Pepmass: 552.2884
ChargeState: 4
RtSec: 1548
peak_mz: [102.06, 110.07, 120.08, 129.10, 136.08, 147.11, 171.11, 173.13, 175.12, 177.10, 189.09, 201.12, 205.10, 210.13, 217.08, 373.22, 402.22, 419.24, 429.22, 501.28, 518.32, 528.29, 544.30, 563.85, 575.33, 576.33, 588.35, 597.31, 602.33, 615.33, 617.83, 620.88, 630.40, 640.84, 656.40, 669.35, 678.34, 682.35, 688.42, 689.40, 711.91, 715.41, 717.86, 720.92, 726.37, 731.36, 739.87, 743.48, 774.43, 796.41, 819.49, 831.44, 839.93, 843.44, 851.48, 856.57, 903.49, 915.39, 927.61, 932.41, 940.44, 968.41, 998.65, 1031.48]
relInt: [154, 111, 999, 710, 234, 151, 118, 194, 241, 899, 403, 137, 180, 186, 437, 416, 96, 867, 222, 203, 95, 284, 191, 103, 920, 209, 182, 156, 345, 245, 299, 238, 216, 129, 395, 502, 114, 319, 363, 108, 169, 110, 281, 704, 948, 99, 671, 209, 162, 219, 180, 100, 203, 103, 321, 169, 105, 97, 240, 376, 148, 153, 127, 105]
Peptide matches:
1) RNASVSLDEFLQKEEERR - 99%
Mods: none
Formula: C92H152N30O33
Mass error: +4.8 ppm
Explained intensity: 25%
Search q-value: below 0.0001
Protein's organism: Acididesulfobacillus acetoxydans
Measured neutral mass: 2205.124 Da
Residues whose order the peaks leave open: R1-N2, A3-S4, L11-R17
Ions assigned:
- 102.06: immonium E
- 120.08: immonium F
- 136.08: b2²⁺
- 175.12: y1
- 429.22: b4
- 528.29: b5
- 544.30: y8²⁺
- 597.31: b6-H2O
- 615.33: b6
- 617.83: y9²⁺
- 682.35: y10²⁺
- 731.36: y11-NH3²⁺
- 739.87: y11²⁺
- 796.41: y12²⁺
- 839.93: y13²⁺
- 843.44: b8
Further peaks fit a co-eluting peptide: SEEANQAALLLDRVK, 3+, precursor 552.98. Ions: y1 147.11, b2 217.08, y5 630.40, y6 743.48, y7 856.57, y8 927.61

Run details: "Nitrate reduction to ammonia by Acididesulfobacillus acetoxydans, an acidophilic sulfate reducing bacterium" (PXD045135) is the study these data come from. Sample species: Acididesulfobacillus acetoxydans. The sample: strain: DSM 29876; material: cells; medium: anoxic basal medium with glycerol and yeast extract; time: mid-exponential phase; treatment: nitrate as electron acceptor (20 mM nitrate). Peptides were produced with trypsin as the protease. The fragmentation method was HCD, and the measurements were made on Orbitrap Exploris 480.